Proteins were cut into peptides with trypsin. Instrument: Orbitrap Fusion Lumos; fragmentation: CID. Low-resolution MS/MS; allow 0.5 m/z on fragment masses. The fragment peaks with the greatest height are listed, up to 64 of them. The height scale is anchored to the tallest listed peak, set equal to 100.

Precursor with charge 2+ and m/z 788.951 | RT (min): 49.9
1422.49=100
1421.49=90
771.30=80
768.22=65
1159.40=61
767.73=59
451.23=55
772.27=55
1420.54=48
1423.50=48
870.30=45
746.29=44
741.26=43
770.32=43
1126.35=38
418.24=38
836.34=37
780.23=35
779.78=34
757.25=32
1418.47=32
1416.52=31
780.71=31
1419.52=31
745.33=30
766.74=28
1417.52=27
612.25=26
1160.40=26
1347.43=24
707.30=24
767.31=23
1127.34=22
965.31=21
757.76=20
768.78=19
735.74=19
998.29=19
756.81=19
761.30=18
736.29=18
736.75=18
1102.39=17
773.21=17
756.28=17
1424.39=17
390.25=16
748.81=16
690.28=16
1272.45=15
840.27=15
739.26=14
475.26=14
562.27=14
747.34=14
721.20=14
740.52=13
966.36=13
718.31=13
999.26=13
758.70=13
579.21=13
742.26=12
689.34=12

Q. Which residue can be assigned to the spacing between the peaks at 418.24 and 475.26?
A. The difference is 57.02, which corresponds to glycine (G), residue mass 57.02.

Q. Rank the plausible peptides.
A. [+304.2071]-LGHEEQQK[+304.2071]
Chance of being right: 0.99
Lower-ranked matches: none found

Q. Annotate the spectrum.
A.
- 390.25: a1+
- 418.24: b1+
- 451.23: y1+
- 475.26: b2+
- 562.27: y2-NH3+
- 579.21: y2+
- 612.25: b3+
- 689.34: y3-H2O+
- 690.28: y3-NH3+
- 707.30: y3+
- 741.26: b4+
- 742.26: b4+ iso1
- 779.78: precursor-H2O++
- 836.34: y4+
- 870.30: b5+
- 965.31: y5+
- 966.36: y5+ iso1
- 998.29: b6+
- 999.26: b6+ iso1
- 1102.39: y6+
- 1126.35: b7+
- 1127.34: b7+ iso1
- 1159.40: y7+
- 1160.40: y7+ iso1

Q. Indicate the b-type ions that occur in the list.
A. b1, b2, b3, b4, b5, b6 and b7.

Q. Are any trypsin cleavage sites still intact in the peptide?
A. Zero missed sites.

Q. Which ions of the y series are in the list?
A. y1, y2, y3, y4, y5, y6 and y7.

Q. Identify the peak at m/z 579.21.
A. The signal at m/z 579.21 is annotated y2+: the last 2 residues (QK), charge 1+.